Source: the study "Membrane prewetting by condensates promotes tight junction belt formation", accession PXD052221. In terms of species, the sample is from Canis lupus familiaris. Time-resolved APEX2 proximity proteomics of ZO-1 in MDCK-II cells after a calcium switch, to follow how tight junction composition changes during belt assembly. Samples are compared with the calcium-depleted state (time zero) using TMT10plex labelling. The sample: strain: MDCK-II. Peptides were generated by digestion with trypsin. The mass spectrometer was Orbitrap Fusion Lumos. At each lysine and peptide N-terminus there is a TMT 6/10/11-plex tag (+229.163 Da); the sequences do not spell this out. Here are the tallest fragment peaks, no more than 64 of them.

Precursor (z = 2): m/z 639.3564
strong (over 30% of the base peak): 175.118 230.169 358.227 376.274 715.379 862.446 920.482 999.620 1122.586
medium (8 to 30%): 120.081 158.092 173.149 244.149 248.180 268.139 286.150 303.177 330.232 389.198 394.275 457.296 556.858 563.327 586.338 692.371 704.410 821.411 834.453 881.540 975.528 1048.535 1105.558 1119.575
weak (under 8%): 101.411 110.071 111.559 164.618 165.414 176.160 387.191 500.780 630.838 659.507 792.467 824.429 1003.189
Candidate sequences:
1) QVEEFLQR 99%
Modified residues: only the fixed ones; Matched intensity: 55%; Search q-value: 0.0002; Protein's organism: Canis lupus; Precursor neutral mass: 1276.698 Da; Order not shown by the fragments: none
Annotated peaks:
* 175.12 = y1
* 303.18 = y2
* 563.33 = y4
* 692.37 = y5
* 821.41 = y6
* 920.48 = y7
* 358.23 = b1
* 457.30 = b2
* 586.34 = b3
* 715.38 = b4
* 862.45 = b5
* 975.53 = b6
* 158.09 = y1-NH3
* 286.15 = y2-NH3
* 330.23 = a1
* 834.45 = a5
* 630.84 = p-NH3++
* 120.08 = immonium F
* 230.17 = tag ion